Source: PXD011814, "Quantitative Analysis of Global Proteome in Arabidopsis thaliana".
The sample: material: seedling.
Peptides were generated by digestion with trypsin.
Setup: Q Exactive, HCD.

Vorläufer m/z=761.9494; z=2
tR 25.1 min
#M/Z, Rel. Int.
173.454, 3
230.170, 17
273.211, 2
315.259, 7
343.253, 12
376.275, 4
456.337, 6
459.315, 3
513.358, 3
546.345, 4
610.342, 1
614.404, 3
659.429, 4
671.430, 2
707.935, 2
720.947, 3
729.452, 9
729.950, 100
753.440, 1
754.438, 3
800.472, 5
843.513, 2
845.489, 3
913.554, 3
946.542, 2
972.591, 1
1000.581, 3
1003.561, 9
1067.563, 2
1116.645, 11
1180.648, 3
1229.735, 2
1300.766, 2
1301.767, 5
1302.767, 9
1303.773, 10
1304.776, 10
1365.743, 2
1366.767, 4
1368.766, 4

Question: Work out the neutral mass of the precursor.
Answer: Applying (m/z − 1.00728) × 2 yields 1521.884 Da.

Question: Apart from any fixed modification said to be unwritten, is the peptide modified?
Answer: Yes, this peptide carries a TMT 6/10/11-plex tag on the N-terminus, oxidation on M9 and a TMT 6/10/11-plex tag on K10.

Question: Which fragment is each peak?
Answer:
| m/z | ion |
|---|---|
| 729.950 | p-CH4SO++ |
| 230.170 | whole tag |
| 343.253 | b1 |
| 1116.645 | y9-CH4SO |
| 1003.561 | y8-CH4SO |
| 315.259 | a1 |
| 456.337 | b2 |
| 800.472 | b6 |
| 376.275 | y1 |
| 546.345 | y3-CH4SO |
| 659.429 | y4-CH4SO |
| 1180.648 | y9 |
| 913.554 | b7 |
| 845.489 | y6-CH4SO |
| 513.358 | b3 |
| 614.404 | b4 |
| 1000.581 | b8 |
| 459.315 | y2-CH4SO |
| 1067.563 | y8 |
| 946.542 | y7-CH4SO |
| 671.430 | b5 |
| 972.591 | a8 |
| 610.342 | y3 |
| 753.440 | p-NH3++ |

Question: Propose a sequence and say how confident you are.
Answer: [TMT6plex]-ILGTGELSM[Oxidation]K[TMT6plex]
ID confidence: 99%

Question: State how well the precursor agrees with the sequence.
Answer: Calc. m/z 761.9494, error 0.0 ppm.

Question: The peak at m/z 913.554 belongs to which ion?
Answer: The peak at m/z 913.554 belongs to b7, i.e. the first 7 residues (ILGTGEL), charge 1+.

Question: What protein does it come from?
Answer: Large ribosomal subunit protein uL15c (RPL15, P25873), residues 201 to 210.